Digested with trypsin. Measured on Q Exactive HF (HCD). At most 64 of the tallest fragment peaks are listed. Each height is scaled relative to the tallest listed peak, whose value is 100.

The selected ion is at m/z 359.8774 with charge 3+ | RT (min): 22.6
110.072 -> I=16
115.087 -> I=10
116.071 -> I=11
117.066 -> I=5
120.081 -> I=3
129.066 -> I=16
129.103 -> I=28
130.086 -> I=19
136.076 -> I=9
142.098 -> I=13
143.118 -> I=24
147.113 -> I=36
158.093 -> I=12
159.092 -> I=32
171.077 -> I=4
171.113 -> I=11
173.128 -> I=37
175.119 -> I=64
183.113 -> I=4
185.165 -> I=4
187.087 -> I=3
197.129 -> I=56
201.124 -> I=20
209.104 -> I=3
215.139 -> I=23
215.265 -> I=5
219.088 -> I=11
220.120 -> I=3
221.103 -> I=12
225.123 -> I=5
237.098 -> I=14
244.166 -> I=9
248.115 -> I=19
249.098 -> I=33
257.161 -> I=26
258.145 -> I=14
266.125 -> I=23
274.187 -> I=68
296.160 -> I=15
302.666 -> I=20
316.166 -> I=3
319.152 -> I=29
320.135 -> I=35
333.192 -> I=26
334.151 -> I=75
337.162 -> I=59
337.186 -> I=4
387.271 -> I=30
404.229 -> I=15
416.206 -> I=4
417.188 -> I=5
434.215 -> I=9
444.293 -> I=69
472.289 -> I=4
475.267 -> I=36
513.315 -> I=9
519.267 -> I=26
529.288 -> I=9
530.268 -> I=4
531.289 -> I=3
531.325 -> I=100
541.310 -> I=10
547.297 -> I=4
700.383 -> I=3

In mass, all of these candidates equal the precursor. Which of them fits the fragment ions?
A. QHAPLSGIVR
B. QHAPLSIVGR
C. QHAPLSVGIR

Best fit: A
How many b and y ions does each candidate match? 9 for A, 7 for B and 7 for C.

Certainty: 99%
Labelled peaks:
mz,ion
531.33,y5
444.29,y4
274.19,y2
175.12,y1
337.16,b3
173.13,internal-LS-CO
320.14,b3-NH3
249.10,b2-NH3
387.27,y3
319.15,b3-H2O
257.16,y2-NH3
143.12,internal-GI-CO
266.13,b2
201.12,internal-LS
248.12,b2-H2O
110.07,H immonium
258.15,internal-LSG
158.09,y1-NH3
171.11,internal-GI
434.22,b4
513.32,y5-H2O
529.29,b5-H2O
417.19,b4-NH3
183.11,internal-LS-H2O
416.21,b4-H2O
547.30,b5
530.27,b5-NH3
209.10,internal-HA